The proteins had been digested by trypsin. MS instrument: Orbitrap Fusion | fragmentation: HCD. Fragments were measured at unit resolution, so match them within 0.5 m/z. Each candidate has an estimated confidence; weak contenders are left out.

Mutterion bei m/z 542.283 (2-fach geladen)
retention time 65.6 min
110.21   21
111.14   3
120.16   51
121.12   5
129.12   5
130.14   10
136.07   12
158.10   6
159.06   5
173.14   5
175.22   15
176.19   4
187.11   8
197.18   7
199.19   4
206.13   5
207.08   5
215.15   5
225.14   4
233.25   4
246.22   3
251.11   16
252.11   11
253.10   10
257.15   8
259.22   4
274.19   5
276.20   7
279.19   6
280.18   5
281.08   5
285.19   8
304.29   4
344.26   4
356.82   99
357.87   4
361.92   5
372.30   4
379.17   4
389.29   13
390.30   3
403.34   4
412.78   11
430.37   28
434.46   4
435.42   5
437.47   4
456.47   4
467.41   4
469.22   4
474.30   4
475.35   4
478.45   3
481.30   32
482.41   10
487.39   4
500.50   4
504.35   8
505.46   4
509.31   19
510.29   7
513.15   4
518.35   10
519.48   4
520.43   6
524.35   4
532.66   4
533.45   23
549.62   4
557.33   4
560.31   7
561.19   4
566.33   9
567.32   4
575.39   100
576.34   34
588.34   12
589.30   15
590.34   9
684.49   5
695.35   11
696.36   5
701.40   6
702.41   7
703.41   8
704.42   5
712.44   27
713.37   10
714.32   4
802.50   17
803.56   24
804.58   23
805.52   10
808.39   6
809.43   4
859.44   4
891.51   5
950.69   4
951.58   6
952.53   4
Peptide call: [-17.0265]-QLFHGELTR - very strong
Modifications: cyclisation to pyroglutamate on the N-terminus; Explained intensity: 56%; Measured neutral mass: 1082.551 Da; Order not fixed by the main ion series: Q1-L2
Matched peaks: 110.21 imm. H, 120.16 imm. F, 158.10 y1-NH3, 175.22 y1, 197.18 a2, 225.14 b2, 259.22 y2-NH3, 276.20 y2, 344.26 a3, 356.82 y6^2, 389.29 y3, 390.30 y3 isotope, 430.37 y7^2, 481.30 a4, 509.31 b4, 510.29 b4 isotope, 518.35 y4, 519.48 y4 isotope, 533.45 precursor-H2O^2, 557.33 y5-H2O, 566.33 b5, 567.32 b5 isotope, 575.39 y5, 576.34 y5 isotope, 695.35 b6, 696.36 b6 isotope, 712.44 y6, 713.37 y6 isotope, 808.39 b7, 809.43 b7 isotope, 859.44 y7, 891.51 b8-H2O